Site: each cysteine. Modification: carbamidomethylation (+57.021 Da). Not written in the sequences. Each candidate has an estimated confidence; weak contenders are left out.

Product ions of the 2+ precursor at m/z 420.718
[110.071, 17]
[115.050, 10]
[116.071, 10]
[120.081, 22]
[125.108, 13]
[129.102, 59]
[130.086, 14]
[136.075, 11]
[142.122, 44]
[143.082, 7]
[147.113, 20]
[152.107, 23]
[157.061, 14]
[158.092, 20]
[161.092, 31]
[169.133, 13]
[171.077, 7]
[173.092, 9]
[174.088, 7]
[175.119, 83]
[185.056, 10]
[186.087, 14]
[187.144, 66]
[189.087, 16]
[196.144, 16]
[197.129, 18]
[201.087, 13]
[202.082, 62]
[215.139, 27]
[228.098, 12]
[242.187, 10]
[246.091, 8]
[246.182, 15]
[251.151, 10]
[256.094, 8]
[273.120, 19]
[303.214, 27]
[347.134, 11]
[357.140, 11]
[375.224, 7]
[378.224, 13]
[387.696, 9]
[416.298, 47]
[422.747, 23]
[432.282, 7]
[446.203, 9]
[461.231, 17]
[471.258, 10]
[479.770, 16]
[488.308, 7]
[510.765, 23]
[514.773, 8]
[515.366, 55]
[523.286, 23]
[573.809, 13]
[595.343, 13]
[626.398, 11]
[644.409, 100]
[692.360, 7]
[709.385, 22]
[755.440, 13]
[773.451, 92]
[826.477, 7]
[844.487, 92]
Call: MNYSVVK
Match probability: 90%
Molecular formula: C37H61N9O11S
Monoisotopic mass: 839.4211 Da
Share of listed intensity explained: 12%
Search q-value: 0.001
Observed mass: 839.421 Da
Order not shown by the fragments: S4-V5
Peaks accounted for:
129.10 y1-H2O
130.09 y1-NH3
136.08 Y immonium
147.11 y1
246.09 b2
246.18 y2
432.28 y4
595.34 y5
692.36 y6-NH3
709.39 y6

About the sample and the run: Peptides were produced with trypsin as the protease. Instrument used: Orbitrap Exploris 480. Fragmentation used: HCD.